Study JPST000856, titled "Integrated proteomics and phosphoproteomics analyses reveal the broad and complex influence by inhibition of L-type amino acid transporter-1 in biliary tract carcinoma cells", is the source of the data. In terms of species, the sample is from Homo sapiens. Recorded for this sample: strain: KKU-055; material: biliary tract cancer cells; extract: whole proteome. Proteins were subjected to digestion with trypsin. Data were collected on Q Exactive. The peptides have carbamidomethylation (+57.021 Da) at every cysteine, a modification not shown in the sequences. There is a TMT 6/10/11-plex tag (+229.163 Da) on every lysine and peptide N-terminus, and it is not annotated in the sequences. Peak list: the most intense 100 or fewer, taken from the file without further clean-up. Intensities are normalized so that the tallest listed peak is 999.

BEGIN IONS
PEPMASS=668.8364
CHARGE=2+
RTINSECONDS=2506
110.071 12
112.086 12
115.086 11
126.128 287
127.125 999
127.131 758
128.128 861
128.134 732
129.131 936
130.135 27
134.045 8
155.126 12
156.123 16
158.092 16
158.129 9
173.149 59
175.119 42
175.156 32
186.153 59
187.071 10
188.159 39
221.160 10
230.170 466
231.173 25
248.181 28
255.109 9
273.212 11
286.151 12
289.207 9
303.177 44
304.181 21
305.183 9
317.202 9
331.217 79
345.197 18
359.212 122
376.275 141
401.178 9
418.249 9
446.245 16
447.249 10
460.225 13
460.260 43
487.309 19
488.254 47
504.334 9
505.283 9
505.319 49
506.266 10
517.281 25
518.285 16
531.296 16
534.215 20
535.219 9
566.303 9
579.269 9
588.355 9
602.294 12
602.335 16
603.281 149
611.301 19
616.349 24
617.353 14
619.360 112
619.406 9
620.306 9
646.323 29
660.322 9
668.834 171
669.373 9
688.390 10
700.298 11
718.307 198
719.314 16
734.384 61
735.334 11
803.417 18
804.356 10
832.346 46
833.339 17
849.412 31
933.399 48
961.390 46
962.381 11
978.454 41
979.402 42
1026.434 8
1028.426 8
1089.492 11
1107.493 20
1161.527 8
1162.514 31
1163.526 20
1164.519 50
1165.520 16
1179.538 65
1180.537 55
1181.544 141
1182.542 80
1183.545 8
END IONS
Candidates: {"EEDDNEK": 0.99}
Modified residues: only the fixed ones; Formula: C49[13C]8H91N11[15N]2O23; Mass error: +1.7 ppm; Order taken from the database: none
Matched peaks: 126.128 reporter, 127.125 reporter, 127.131 reporter, 128.128 reporter, 128.134 reporter, 129.131 reporter, 130.135 reporter, 230.170 intact tag, 231.173 intact tag isotope, 331.217 a1, 359.212 b1, 376.275 y1, 460.260 a2, 487.309 y2-H2O, 488.254 b2, 505.319 y2, 602.335 y3-NH3, 603.281 b3, 619.360 y3, 660.322 prec-NH3 2+, 668.834 prec 2+, 700.298 b4-H2O, 718.307 b4, 719.314 b4 isotope, 734.384 y4, 804.356 a5, 832.346 b5, 849.412 y5, 933.399 a6, 961.390 b6, 978.454 y6